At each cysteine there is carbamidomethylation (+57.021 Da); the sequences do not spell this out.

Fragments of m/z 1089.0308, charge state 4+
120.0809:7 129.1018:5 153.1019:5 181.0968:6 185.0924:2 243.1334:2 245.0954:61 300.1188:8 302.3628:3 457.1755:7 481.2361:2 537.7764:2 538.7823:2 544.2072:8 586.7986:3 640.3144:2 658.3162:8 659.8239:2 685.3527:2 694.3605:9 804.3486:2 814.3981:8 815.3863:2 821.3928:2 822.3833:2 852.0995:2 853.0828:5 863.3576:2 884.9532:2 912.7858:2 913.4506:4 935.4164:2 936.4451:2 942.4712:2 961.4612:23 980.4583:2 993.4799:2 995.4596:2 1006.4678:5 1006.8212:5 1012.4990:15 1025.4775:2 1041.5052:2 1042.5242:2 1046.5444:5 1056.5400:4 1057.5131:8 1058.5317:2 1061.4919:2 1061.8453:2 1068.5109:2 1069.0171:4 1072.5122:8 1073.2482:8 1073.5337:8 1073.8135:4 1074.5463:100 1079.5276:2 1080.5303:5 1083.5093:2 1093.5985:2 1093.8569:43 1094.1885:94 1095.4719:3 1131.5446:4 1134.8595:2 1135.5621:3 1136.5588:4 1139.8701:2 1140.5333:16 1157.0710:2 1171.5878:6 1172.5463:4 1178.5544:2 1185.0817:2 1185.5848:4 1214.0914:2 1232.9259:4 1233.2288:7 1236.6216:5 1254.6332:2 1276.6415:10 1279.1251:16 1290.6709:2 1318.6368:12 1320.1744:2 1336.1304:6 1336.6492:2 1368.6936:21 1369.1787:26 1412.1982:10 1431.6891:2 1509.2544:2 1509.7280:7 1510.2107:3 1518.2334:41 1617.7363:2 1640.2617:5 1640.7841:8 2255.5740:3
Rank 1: KELENAEFIPM[+15.9949]PDSPSPLSAAFSESEKDTLPYEELQGLK
Reliability: 0.90
Could also be: -
Modifications: oxidation on M11
Formula: C193H298N44O68S
Calculated mass: 4352.0934 Da
Mass error: +0.2 ppm
Taxon: Homo sapiens
Precursor neutral mass: 4352.094 Da
Residues whose order the peaks leave open: K1-A6, P12-D13, P17-L18, S19-D28, T29-L30, P31-K39
Ion assignments: y9++ (538.78), y11 (1290.67), y23++ (1276.64), y24++ (1320.17), y25++ (1368.69), y25+++ (912.79), y26++ (1412.20), y28++ (1518.23), y28+++ (1012.50), y29+++ (1061.49), y30++ (1640.26), y30+++ (1093.86), y31+++ (1131.54), b6 (685.35), b7 (814.40), b8 (961.46), b8++ (481.24), b9 (1074.55), b9++ (537.78), b10 (1171.59), b11 (1318.64), b11++ (659.82), b14 (1617.74), b18++ (1006.47), y1-H2O (129.10), y9-H2O (1058.53), y12-H2O++ (694.36), y28-H2O++ (1509.25), y28-NH3++ (1509.73), b9-H2O (1056.54), b9-NH3 (1057.51), b11-CH4SO (1254.63), b19-NH3++ (1041.51), b22-H2O++ (1185.58), a9 (1046.54), int SP (185.09), int EL (243.13), int PM[+15.9949] (245.10), int PDS (300.12), int PM[+15.9949]PD (457.18), int PM[+15.9949]PDS (544.21), imm F (120.08), y30+++ iso1 (1094.19)

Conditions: Sample from Homo sapiens. Recorded for this sample: material: cultured breast cancer cells. Enzyme used for proteolysis: trypsin. Frag. method: HCD.